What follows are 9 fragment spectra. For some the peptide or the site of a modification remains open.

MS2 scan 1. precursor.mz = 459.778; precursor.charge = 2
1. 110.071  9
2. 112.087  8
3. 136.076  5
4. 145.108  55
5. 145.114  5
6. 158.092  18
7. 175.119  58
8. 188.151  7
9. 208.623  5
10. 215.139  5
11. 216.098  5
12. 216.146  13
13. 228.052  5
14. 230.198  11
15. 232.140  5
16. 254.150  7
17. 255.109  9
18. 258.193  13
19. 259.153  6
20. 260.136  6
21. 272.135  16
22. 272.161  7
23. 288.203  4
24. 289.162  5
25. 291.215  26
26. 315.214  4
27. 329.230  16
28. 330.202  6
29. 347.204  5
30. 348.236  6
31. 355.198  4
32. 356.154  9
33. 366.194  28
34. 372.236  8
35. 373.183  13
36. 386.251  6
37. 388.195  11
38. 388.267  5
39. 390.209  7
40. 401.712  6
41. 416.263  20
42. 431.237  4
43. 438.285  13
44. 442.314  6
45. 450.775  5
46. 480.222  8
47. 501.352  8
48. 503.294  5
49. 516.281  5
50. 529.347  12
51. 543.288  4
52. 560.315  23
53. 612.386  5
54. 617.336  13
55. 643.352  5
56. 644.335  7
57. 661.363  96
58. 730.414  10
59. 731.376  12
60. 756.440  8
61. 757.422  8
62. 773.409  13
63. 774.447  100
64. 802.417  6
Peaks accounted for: 112.087 Imm-R-NH3, 145.108 whole tag, 158.092 y1-NH3, 175.119 y1, 230.198 a1, 254.150 TGL-H2O internal, 258.193 b1, 272.135 y2-NH3, 272.161 TGL internal, 289.162 y2, 373.183 y3-NH3, 388.267 a3, 390.209 y3, 416.263 b3, 450.775 parent-H2O^2+, 501.352 a4, 503.294 y4, 529.347 b4, 543.288 y5-NH3, 560.315 y5, 612.386 b5-H2O, 643.352 y6-H2O, 644.335 y6-NH3, 661.363 y6
Top hit: [iTRAQ4plex]-ITGLTNR (90%)
Organism: Mus musculus | Observed mass: 917.541 Da

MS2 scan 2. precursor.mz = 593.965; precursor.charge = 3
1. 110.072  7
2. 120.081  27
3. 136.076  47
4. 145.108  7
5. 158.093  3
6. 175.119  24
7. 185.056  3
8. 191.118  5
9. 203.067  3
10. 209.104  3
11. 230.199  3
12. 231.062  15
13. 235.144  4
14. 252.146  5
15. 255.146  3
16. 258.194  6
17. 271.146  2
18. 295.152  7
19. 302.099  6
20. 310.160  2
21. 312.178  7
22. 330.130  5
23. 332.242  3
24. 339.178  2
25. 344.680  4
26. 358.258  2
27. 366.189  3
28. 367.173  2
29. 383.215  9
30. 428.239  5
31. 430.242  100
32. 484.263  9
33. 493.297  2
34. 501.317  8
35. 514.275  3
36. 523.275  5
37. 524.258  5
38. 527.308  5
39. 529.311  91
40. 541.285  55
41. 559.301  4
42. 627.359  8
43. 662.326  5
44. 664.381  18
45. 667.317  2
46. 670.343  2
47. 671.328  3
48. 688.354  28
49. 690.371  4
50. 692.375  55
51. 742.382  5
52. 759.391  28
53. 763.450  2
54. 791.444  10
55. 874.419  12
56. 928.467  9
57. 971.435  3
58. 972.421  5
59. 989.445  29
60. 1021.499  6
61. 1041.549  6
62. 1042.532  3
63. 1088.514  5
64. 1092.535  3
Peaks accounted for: none
Top hit: no confident match
Observed mass: 1778.873 Da

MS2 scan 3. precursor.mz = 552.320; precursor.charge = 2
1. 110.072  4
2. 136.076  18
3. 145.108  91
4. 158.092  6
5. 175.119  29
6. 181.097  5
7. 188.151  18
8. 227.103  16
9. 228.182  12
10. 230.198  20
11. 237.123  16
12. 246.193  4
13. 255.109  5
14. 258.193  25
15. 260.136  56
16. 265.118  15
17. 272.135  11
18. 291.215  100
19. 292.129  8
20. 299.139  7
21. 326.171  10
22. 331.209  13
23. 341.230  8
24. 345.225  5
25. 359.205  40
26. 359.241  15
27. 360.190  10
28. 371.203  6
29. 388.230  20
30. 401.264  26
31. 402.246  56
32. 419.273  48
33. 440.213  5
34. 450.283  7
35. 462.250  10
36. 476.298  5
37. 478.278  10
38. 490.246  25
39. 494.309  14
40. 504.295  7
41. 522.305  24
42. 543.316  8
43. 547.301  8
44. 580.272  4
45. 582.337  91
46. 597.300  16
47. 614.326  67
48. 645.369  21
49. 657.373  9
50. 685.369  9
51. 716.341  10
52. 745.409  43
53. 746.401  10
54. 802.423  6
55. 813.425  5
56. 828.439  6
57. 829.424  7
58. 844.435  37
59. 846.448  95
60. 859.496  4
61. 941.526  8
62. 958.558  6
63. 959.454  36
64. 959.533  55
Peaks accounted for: 145.108 whole tag, 230.198 a1, 258.193 b1, 291.215 y1, 345.225 b2, 371.203 y5-H2O^2+, 401.264 y2-H2O, 402.246 y2-NH3, 419.273 y2, 543.316 parent-H2O^2+, 645.369 y4, 657.373 a5, 685.369 b5, 813.425 b6, 828.439 y6-H2O, 829.424 y6-NH3, 846.448 y6
Top hit: [iTRAQ4plex]-ISNPEQK[iTRAQ4plex] (70%)
Observed mass: 1102.625 Da

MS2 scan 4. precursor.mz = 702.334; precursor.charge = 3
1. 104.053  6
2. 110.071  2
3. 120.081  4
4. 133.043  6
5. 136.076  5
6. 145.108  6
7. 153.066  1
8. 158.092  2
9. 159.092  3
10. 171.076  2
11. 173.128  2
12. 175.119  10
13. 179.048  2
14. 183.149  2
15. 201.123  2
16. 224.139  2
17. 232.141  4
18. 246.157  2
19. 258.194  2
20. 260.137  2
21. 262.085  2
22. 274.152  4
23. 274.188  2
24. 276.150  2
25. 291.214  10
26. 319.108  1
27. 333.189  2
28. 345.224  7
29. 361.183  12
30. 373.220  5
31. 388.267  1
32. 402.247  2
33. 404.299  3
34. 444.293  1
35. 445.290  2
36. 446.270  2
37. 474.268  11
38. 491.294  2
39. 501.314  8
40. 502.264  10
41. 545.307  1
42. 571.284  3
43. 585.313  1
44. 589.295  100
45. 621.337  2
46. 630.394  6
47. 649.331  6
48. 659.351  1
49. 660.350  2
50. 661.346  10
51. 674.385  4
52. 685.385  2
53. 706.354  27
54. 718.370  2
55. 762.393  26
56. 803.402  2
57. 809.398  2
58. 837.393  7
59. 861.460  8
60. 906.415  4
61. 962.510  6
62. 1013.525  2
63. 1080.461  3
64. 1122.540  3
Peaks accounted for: none
Top hit: no peptide assigned
Observed mass: 2103.980 Da

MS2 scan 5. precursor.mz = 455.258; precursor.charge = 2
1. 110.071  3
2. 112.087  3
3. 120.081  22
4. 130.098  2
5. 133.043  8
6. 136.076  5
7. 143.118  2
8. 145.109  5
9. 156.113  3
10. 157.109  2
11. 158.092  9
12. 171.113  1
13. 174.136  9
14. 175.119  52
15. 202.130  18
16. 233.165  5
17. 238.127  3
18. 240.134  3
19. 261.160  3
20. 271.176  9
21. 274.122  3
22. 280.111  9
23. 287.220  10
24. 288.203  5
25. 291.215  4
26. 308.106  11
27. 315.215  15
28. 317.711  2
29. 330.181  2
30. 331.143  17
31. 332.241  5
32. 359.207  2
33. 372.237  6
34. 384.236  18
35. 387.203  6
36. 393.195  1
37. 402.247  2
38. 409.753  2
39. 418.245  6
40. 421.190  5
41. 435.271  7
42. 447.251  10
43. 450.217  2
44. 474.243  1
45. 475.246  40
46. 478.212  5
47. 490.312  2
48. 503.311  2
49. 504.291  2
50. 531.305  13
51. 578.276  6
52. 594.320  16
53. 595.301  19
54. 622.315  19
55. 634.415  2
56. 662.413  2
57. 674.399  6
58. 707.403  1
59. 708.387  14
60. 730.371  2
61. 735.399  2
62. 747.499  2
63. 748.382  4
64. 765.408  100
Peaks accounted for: none
Top hit: no peptide assigned
Observed mass: 908.501 Da

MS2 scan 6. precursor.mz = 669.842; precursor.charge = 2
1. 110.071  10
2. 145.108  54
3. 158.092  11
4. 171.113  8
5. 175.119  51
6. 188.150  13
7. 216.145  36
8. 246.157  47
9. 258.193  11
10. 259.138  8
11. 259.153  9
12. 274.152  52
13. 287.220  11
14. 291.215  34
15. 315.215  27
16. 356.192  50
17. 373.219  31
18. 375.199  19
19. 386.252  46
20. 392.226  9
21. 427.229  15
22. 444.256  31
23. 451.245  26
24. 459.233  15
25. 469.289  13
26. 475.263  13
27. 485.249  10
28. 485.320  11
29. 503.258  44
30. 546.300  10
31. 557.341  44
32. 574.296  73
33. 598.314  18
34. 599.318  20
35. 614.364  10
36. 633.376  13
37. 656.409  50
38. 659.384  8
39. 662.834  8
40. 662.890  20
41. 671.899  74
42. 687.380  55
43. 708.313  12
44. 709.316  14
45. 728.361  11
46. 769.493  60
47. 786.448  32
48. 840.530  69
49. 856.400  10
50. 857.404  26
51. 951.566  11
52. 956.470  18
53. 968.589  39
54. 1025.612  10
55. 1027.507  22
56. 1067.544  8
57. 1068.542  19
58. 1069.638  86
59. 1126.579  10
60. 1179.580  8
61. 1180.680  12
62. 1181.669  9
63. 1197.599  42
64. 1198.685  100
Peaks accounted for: none
Top hit: no confident match
Observed mass: 1337.669 Da

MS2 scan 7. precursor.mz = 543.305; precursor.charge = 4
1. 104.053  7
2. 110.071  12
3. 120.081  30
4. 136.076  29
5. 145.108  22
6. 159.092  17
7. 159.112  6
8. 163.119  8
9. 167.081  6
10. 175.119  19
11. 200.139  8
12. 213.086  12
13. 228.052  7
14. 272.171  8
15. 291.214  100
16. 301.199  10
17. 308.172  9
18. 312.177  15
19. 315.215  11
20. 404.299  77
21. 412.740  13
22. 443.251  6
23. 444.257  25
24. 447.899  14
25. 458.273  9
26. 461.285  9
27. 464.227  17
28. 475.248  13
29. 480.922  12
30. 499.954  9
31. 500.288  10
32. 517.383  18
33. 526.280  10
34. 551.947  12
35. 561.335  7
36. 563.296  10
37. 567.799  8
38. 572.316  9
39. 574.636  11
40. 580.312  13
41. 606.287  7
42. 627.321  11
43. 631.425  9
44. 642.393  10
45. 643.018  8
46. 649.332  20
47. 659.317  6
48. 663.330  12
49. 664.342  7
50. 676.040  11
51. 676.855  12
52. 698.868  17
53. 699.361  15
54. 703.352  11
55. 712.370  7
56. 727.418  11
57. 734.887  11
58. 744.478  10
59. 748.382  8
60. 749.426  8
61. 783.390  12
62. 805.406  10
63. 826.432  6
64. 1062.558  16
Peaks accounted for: none
Top hit: none found
Observed mass: 2169.191 Da

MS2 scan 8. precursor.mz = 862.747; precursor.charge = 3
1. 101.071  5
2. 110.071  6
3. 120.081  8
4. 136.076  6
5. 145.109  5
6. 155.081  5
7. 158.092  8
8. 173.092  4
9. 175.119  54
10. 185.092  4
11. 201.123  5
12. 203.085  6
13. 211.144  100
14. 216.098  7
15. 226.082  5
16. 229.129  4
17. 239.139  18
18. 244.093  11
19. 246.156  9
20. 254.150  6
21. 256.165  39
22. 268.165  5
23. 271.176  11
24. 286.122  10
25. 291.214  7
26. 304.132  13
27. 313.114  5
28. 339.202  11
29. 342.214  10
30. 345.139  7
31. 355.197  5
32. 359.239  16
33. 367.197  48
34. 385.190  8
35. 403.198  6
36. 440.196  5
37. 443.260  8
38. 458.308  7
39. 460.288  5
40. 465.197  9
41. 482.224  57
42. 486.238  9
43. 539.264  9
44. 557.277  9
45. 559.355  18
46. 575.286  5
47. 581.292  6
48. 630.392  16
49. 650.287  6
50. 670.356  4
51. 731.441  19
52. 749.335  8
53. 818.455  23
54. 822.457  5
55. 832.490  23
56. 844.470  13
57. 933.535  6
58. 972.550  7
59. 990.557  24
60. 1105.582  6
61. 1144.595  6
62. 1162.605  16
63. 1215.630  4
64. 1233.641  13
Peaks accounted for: none
Top hit: unknown
Observed mass: 2585.219 Da

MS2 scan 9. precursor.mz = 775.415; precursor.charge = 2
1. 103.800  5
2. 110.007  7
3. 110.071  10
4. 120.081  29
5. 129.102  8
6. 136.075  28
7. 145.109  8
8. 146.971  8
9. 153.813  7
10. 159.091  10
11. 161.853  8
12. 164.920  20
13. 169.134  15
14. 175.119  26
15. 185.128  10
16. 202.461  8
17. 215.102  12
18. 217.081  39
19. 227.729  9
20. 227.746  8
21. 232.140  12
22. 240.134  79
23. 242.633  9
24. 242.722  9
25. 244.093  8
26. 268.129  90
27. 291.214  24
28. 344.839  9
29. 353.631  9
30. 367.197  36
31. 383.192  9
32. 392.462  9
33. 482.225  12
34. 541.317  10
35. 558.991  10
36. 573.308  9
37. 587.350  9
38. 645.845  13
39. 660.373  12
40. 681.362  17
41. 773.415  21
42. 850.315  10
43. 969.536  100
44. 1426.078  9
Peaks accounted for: none
Top hit: no peptide assigned
Observed mass: 1548.815 Da

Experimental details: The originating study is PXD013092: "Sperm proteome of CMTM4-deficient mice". The sample originates from Mus musculus. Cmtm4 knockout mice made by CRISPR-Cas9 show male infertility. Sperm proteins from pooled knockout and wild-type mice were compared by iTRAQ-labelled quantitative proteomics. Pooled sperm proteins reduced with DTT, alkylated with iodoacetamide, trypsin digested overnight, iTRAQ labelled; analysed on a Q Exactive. Protease: trypsin. Tandem mass spectra were obtained on Q Exactive.